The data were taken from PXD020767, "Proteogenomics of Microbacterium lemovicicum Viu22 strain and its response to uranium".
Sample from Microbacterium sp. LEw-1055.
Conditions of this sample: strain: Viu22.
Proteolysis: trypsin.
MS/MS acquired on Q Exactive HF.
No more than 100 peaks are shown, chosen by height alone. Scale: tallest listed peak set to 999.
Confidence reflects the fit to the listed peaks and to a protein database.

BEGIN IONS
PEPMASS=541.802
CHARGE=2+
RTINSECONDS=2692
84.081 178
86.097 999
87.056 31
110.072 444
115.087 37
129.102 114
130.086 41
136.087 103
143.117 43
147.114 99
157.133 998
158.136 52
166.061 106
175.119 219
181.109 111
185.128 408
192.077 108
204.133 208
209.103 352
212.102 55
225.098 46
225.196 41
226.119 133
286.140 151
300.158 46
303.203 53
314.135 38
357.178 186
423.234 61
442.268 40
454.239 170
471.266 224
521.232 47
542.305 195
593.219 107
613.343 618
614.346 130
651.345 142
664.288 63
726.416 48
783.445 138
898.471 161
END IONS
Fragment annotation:
- y1 +R, 175.119
- y4 +PQA, 471.266
- y6 +AA, 613.343
- y7 +I, 726.416
- y8 +G, 783.445
- y9 +D, 898.471
- b2 +AL, 185.128
- b3 +D, 300.158
- b4 +G, 357.178
- y4-NH3, 454.239
- a2, 157.133
- PQ internal, 226.119
- LDG internal, 286.140
- immonium L/I, 86.097
- a2 13C, 158.136
- y6 13C, 614.346
Call: ALDGIAAPQAR
Match probability: 0.99
Modified residues: none
Calculated monoisotopic mass: 1081.5880 Da
Matched intensity: 62%
Backbone bonds with an ion: 6 of 10
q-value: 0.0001
Order not shown by the fragments: A1-L2, P8-A10